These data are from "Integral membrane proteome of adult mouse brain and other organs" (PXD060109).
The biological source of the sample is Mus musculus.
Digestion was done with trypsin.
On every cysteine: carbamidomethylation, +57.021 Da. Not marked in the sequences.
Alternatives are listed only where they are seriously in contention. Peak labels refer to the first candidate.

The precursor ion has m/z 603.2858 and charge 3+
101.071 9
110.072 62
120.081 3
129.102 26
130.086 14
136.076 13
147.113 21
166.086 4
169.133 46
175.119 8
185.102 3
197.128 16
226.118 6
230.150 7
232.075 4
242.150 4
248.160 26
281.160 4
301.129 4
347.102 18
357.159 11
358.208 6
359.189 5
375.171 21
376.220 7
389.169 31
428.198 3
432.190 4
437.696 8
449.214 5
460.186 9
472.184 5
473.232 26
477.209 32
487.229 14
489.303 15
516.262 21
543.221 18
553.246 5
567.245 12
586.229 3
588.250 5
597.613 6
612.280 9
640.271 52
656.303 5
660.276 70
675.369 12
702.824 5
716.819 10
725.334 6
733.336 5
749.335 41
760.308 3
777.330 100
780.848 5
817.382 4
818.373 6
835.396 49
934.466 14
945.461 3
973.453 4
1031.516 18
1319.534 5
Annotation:
101.071	imm Q
110.072	imm H
129.102	y1-H2O
130.086	y1-NH3
136.076	imm Y
147.113	y1
169.133	int PV-CO
185.102	b1
197.128	int PV
230.150	y2-H2O
232.075	int CA
242.150	int LQ
248.160	y2
301.129	int YH
347.102	int CAD
357.159	int PVC
358.208	y3-H2O
359.189	y3-NH3
376.220	y3
389.169	b5^2
428.198	int PVCA
437.696	b6^2
449.214	a3
460.186	b3-NH3
477.209	b3
487.229	b7^2
489.303	y4
516.262	y9^2
543.221	int PVCAD
567.245	b8^2
597.613	precursor-NH3^3
612.280	a4
640.271	b4
656.303	int PVCADL
660.276	b10^2
675.369	y6
716.819	b11^2
749.335	a5
760.308	b5-NH3
777.330	b5
780.848	b12^2
817.382	y7-H2O
818.373	y7-NH3
835.396	y7
934.466	y8
945.461	a7
973.453	b7
1031.516	y9
1319.534	b10
Leading candidate: [+27.9949]-RYEYHPVCADLQTK 80%